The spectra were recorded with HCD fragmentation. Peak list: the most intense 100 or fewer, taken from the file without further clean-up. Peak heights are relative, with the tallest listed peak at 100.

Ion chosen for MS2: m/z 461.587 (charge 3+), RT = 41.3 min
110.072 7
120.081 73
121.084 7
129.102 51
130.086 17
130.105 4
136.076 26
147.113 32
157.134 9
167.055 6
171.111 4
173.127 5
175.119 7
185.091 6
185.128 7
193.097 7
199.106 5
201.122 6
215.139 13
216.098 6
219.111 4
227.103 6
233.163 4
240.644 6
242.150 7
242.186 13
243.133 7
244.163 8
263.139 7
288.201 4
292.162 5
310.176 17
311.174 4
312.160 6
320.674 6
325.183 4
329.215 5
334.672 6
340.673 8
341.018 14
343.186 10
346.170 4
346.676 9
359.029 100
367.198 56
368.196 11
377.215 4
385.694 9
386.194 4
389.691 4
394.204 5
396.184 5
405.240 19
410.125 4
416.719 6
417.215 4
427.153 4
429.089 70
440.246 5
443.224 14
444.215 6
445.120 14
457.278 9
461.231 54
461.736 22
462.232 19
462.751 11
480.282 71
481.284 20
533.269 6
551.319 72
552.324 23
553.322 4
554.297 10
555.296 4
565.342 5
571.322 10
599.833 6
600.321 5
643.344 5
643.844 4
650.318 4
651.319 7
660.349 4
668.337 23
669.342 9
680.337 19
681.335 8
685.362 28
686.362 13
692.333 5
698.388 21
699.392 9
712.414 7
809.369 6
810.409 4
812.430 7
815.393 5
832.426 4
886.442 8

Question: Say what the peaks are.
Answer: 147.11 = y1, 310.18 = y2, 367.20 = y3, 480.28 = y4, 240.64 = y4^2, 551.32 = y5, 698.39 = y6, 812.43 = y7, 242.19 = b2, 329.22 = b3, 457.28 = b4, 571.32 = b5, 685.36 = b6, 343.19 = b6^2, 832.43 = b7, 416.72 = b7^2, 129.10 = y1-H2O, 130.09 = y1-NH3, 440.25 = b4-NH3, 554.30 = b5-NH3, 668.34 = b6-NH3, 334.67 = b6-NH3^2, 886.44 = b8-NH3, 157.13 = internal AL-CO, 171.11 = internal LG, 173.13 = internal LS-CO, 185.13 = internal AL, 201.12 = internal LS, 216.10 = internal SQ, 219.11 = internal FA, 242.15 = internal ALG, 443.22 = internal LSQN, 120.08 = Imm-F, 136.08 = Imm-Y, 121.08 = Imm-F M+1, 130.11 = y1-H2O M+1, 481.28 = y4 M+1, 552.32 = y5 M+1, 553.32 = y5 M+2, 555.30 = b5-NH3 M+1, 669.34 = b6-NH3 M+1, 686.36 = b6 M+1, 699.39 = y6 M+1

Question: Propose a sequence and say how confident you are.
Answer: KLSQNNFALGYK
How sure: 0.99
Alternatives: n/a

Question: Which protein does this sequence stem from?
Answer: Non-selective voltage-gated ion channel VDAC3 (VDAC3, Q9Y277), residues 163 to 174.